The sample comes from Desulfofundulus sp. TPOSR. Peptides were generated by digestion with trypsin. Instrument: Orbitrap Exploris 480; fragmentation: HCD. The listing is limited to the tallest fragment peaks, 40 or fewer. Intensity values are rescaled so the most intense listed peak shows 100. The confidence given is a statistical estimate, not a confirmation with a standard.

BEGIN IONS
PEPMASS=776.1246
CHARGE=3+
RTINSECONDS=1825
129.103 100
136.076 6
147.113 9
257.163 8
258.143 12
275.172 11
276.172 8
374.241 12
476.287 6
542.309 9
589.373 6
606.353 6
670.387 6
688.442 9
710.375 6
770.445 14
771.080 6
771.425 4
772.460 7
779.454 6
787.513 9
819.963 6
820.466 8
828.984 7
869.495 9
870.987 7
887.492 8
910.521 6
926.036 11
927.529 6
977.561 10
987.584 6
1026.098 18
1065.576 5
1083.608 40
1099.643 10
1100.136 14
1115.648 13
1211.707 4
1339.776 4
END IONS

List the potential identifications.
{"KFSIIVVAEGAKPVDGELVVQK": "99%"}

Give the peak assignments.
147.113 = y1, 275.172 = y2, 374.241 = y3, 772.460 = y7, 887.492 = y8, 1083.608 = y10, 542.309 = y10++, 1211.707 = y11, 606.353 = y11++, 1339.776 = y13, 670.387 = y13++, 819.963 = y16++, 869.495 = y17++, 926.036 = y18++, 1026.098 = y20++, 1099.643 = y21++, 276.172 = b2, 476.287 = b4, 589.373 = b5, 688.442 = b6, 787.513 = b7, 987.584 = b9, 1115.648 = b11, 870.987 = b17++, 927.529 = b18++, 129.103 = y1-H2O, 257.163 = y2-H2O, 258.143 = y2-NH3, 770.445 = p-NH3+++, 820.466 = y16++ isotope, 1100.136 = y21++ isotope

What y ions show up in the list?
y1, y2, y3, y7, y8, y10, y11, y13, y16, y17, y18, y20 and y21.